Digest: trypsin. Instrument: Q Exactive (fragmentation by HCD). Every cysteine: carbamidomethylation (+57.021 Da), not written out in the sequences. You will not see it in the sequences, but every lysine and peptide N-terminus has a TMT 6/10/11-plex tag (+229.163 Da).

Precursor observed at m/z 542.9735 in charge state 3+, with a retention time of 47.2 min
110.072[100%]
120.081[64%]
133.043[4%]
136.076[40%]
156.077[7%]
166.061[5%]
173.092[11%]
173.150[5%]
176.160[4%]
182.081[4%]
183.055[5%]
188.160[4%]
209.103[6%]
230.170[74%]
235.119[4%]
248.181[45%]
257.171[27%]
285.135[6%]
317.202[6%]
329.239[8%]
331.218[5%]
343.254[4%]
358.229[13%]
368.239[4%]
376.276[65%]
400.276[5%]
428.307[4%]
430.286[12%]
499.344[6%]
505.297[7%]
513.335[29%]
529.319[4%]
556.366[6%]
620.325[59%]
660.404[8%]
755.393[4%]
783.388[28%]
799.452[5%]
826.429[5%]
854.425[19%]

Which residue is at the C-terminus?
Lysine (K)

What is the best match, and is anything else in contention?
QFDYALFHK
Confidence: confident

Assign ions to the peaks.
376.276	y1
513.335	y2
257.171	y2++
660.404	y3
358.229	b1
505.297	b2
620.325	b3
783.388	b4
854.425	b5
755.393	a4
826.429	a5
285.135	internal FH
110.072	Imm-H
120.081	Imm-F
136.076	Imm-Y
230.170	whole tag

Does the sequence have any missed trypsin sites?
No missed cleavages.

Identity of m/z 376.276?
The peak at m/z 376.276 is y1: the last residue (K), charge 1+.